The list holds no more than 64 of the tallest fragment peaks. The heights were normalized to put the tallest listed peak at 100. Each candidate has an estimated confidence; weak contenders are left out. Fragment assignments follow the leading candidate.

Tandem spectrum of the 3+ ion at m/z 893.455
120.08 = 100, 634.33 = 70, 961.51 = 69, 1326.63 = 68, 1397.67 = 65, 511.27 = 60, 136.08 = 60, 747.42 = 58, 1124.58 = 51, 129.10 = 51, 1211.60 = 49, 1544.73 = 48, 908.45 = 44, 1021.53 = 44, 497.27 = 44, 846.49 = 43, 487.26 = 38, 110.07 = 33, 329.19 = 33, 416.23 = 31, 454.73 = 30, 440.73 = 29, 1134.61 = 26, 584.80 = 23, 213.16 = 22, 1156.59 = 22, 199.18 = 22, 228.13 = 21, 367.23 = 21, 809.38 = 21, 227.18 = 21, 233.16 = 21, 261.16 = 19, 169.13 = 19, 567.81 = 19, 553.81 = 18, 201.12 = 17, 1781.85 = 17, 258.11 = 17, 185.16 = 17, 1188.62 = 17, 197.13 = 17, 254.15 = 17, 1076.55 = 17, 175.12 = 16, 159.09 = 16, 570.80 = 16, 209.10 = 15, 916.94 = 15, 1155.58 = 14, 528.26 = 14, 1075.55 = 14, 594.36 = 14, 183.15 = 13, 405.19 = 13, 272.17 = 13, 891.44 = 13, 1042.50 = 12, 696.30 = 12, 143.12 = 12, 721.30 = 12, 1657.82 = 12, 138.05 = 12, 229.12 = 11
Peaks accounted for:
mz,ion
110.07,Imm-H
120.08,Imm-F
136.08,Imm-Y
175.12,y1
185.16,internal LV-CO
199.18,internal IL-CO
201.12,internal DL-CO
209.10,b2
213.16,internal LV
227.18,internal IL
229.12,internal DL
233.16,internal LF-CO
261.16,internal LF
272.17,y2
329.19,y3
405.19,b7²⁺
416.23,y4
454.73,b8²⁺
487.26,y5
511.27,b9²⁺
567.81,b10²⁺
634.33,y6
696.30,b6
747.42,y7
809.38,b7
846.49,y8
908.45,b8
916.94,b16²⁺
961.51,y9
1021.53,b9
1124.58,y10
1134.61,b10
1211.60,y11
1326.63,y12
1397.67,y13
1544.73,y14
1657.82,y15
Candidate peptides:
#1 HADKEDLVILFADSYDVLFASGPR 0.99
Mods: none; Calculated monoisotopic mass: 2677.3388 Da; Matched intensity: 72%; Backbone bonds with an ion: 19 of 23; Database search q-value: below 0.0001; Source protein: Procollagen-lysine,2-oxoglutarate 5-dioxygenase 1 (PLOD1, Q02809); Residues: 88-111; Observed mass: 2677.343 Da; Order not fixed by the main ion series: H1-A2, D3-D6

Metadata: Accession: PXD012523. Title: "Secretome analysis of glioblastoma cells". The sample derives from Homo sapiens. Digest: trypsin. Fragmentation: HCD; instrument: Q Exactive.